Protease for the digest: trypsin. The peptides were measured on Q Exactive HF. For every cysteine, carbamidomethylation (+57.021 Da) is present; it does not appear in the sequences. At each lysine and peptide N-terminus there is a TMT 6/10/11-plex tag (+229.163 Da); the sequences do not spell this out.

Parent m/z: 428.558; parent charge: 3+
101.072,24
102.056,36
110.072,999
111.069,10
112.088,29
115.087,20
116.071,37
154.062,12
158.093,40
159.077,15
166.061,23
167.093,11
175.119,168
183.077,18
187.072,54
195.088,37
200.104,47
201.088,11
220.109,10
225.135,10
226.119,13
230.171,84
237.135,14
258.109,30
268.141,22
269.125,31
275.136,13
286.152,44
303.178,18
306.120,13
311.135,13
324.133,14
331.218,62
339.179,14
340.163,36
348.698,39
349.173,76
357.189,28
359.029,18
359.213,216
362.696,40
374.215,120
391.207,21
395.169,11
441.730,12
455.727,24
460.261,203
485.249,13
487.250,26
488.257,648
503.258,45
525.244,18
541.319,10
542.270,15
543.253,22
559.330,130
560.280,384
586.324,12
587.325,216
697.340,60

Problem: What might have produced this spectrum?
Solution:
- EEVHGEAQR - 0.99

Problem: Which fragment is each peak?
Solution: 101.072 (Q immonium) | 102.056 (E immonium) | 110.072 (H immonium) | 112.088 (R-NH3 immonium) | 158.093 (y1-NH3) | 159.077 (internal GE-CO) | 167.093 (internal HG-CO) | 175.119 (y1) | 183.077 (internal EA-H2O) | 187.072 (internal GE) | 195.088 (internal HG) | 200.104 (internal AQ) | 201.088 (internal EA) | 230.171 (whole tag) | 237.135 (internal VH) | 258.109 (internal GEA) | 286.152 (y2-NH3) | 303.178 (y2) | 306.120 (internal HGE-H2O) | 324.133 (internal HGE) | 331.218 (a1) | 349.173 (y6^2) | 357.189 (y3-NH3) | 359.213 (b1) | 362.696 (b4^2) | 374.215 (y3) | 391.207 (b5^2) | 395.169 (internal HGEA) | 455.727 (b6^2) | 460.261 (a2) | 485.249 (y4-H2O) | 488.257 (b2) | 503.258 (y4) | 542.270 (y5-H2O) | 543.253 (y5-NH3) | 559.330 (a3) | 560.280 (y5) | 587.325 (b3) | 697.340 (y6)

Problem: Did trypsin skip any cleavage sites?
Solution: None were missed.